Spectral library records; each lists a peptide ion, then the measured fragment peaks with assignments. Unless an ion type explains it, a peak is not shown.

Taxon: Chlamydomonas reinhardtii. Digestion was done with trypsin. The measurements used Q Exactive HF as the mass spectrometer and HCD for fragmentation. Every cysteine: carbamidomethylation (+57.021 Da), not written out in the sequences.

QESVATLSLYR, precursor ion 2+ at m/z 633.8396
101.071: 182 a(1),
102.056: 41 immonium E,
112.087: 45 immonium R-NH3,
136.076: 129 immonium Y,
159.112: 240 internal SV-CO,
173.093: 42 internal AT,
175.119: 358 y(1),
187.107: 46 internal SV,
230.113: 287 a(2),
240.098: 389 b(2)-H2O,
241.082: 166 b(2)-NH3,
258.109: 209 b(2),
321.154: 124 y(2)-NH3,
327.130: 208 b(3)-H2O,
328.112: 152 b(3)-NH3,
338.182: 106 y(2),
345.140: 68 b(3),
426.197: 91 b(4)-H2O,
427.182: 127 b(4)-NH3,
451.265: 73 y(3),
497.234: 50 b(5)-H2O,
538.299: 288 y(4),
624.832: 448 precursor-H2O²⁺,
651.384: 251 y(5),
735.398: 44 y(6)-NH3,
752.430: 612 y(6),
805.449: 68 y(7)-H2O,
823.466: 999 y(7),
922.536: 204 y(8),
1009.567: 773 y(9)
Conf.: 0.99

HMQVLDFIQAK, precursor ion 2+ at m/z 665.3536
101.071: 238 immonium Q,
104.053: 75 immonium M,
110.072: 999 immonium H,
120.081: 841 immonium F,
129.102: 315 y(1)-H2O,
130.086: 170 y(1)-NH3,
147.113: 253 y(1),
200.104: 73 internal QA,
200.140: 111 y(2)-H2O,
201.124: 201 y(2)-NH3,
218.150: 229 y(2),
228.134: 81 internal QV,
241.111: 87 a(2),
242.150: 105 internal IQ,
260.106: 85 internal MQ,
269.106: 517 b(2),
328.198: 144 y(3)-H2O,
329.180: 164 y(3)-NH3,
346.208: 186 y(3),
379.155: 252 b(3)-H2O,
397.166: 93 b(3),
459.291: 62 y(4),
496.234: 112 b(4),
606.363: 136 y(5),
609.314: 62 b(5),
721.385: 67 y(6),
724.342: 205 b(6),
834.461: 76 y(7),
871.412: 210 b(7),
933.532: 66 y(8),
984.488: 98 b(8),
1044.575: 92 y(9)-NH3,
1061.598: 73 y(9),
1192.634: 74 y(10)
Conf.: 0.99

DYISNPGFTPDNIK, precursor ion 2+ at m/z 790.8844
129.102: 40 y(1)-H2O,
130.086: 51 y(1)-NH3,
136.076: 163 immonium Y,
147.113: 99 y(1),
155.081: 89 internal PG,
173.128: 49 internal IS-CO,
201.123: 120 internal IS,
202.082: 43 internal SN,
251.103: 895 a(2),
279.097: 999 b(2),
297.155: 51 internal ISN-H2O,
302.148: 50 internal PGF,
315.166: 43 internal ISN,
327.130: 109 internal PDN,
346.176: 41 internal FTP,
364.186: 47 a(3),
374.171: 42 b(3)-H2O,
374.240: 107 y(3),
392.181: 198 b(3),
403.199: 82 internal PGFT,
412.219: 73 internal ISNP,
440.214: 78 internal PDNI,
461.201: 102 b(4)-H2O,
479.215: 56 b(4),
494.759: 134 y(9)²⁺,
569.298: 66 y(5)-NH3,
586.320: 620 y(5),
615.275: 52 internal PGFTPD,
687.366: 227 y(6),
730.302: 41 b(7)-NH3,
834.435: 79 y(7),
891.455: 151 y(8),
970.496: 65 y(9)-H2O,
988.510: 787 y(9),
1102.549: 62 y(10),
1189.589: 145 y(11)
Conf.: 0.99

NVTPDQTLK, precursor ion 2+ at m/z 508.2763
129.102: 999 y(1)-H2O,
130.086: 108 y(1)-NH3,
147.113: 183 y(1),
186.124: 459 a(2),
197.091: 34 b(2)-NH3,
214.119: 143 b(2),
298.140: 24 b(3)-NH3,
315.167: 45 b(3),
341.147: 43 internal PDQ,
351.196: 49 y(6)²⁺,
361.244: 35 y(3),
442.192: 35 internal TPDQ,
472.277: 34 y(4)-NH3,
489.304: 37 y(4),
604.333: 30 y(5),
701.383: 154 y(6),
802.430: 137 y(7)
Conf.: 0.99

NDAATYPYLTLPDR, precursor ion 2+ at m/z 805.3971
136.076: 93 immonium Y,
175.119: 304 y(1),
183.149: 179 internal LP-CO,
187.072: 43 internal DA,
202.082: 90 a(2),
211.144: 171 internal LP,
213.051: 46 b(2)-NH3,
226.119: 64 internal AAT-H2O,
230.077: 596 b(2),
233.128: 41 internal YP-CO,
244.129: 43 internal AAT,
258.108: 41 internal DAA,
261.124: 61 internal YP,
273.119: 70 a(3),
283.104: 48 b(3)-H2O,
284.087: 104 b(3)-NH3,
301.114: 629 b(3),
355.124: 32 b(4)-NH3,
370.172: 69 y(3)-NH3,
372.151: 118 b(4),
374.208: 46 internal PYL,
387.199: 213 y(3),
455.188: 131 b(5)-H2O,
473.201: 57 b(5),
475.256: 36 internal PYLT,
500.283: 81 y(4),
601.332: 110 y(5),
618.251: 39 b(6)-H2O,
714.413: 62 y(6),
877.479: 48 y(7),
974.531: 999 y(8),
1137.594: 266 y(9),
1238.641: 296 y(10),
1309.680: 139 y(11),
1380.721: 48 y(12)
Conf.: 0.99

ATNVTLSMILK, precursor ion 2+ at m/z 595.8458
104.053: 155 immonium M,
129.102: 505 y(1)-H2O,
130.086: 420 y(1)-NH3,
145.097: 445 a(2),
147.113: 615 y(1),
155.081: 330 b(2)-H2O,
173.092: 413 b(2),
260.197: 354 y(2),
269.124: 497 b(3)-H2O,
287.135: 518 b(3),
315.166: 115 internal TNV,
332.164: 212 internal LSM,
373.280: 204 y(3),
433.212: 142 internal TLSM,
445.248: 114 internal LSMI,
504.323: 135 y(4),
591.355: 391 y(5),
704.438: 368 y(6),
805.485: 999 y(7),
904.549: 224 y(8),
1018.599: 177 y(9)
Conf.: 0.99